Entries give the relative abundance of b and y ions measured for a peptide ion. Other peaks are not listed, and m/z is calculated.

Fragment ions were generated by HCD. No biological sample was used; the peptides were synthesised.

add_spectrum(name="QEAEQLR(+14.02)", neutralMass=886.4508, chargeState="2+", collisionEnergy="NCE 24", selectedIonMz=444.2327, mz=[189.1346, 258.1085, 280.1635, 302.2187, 315.6821, 329.1456, 430.2773, 458.1881, 559.3198, 630.3569, 759.3995], I=[300, 230, 50, 500, 250, 100, 869, 20, 500, 999, 140], annotation=["y(1)+", "b(2)+", "y(4)++", "y(2)+", "y(5)++", "b(3)+", "y(3)+", "b(4)+", "y(4)+", "y(5)+", "y(6)+"])

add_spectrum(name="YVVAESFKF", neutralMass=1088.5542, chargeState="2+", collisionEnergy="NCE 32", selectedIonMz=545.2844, mz=[166.0863, 263.1390, 294.1812, 362.2074, 433.2445, 441.2496, 528.2817, 657.3243, 728.3614, 827.4298, 926.4982], I=[180, 749, 410, 70, 20, 110, 180, 200, 480, 999, 120], annotation=["y(1)+", "b(2)+", "y(2)+", "b(3)+", "b(4)+", "y(3)+", "y(4)+", "y(5)+", "y(6)+", "y(7)+", "y(8)+"])

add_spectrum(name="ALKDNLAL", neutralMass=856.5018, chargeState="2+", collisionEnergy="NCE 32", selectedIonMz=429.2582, mz=[132.1019, 185.1284, 203.1390, 428.2504, 542.2933, 655.3774, 673.3879, 726.4145, 786.4720], I=[819, 180, 310, 140, 999, 779, 230, 110, 30], annotation=["y(1)+", "b(2)+", "y(2)+", "b(4)+", "b(5)+", "b(6)+", "y(6)+", "b(7)+", "y(7)+"])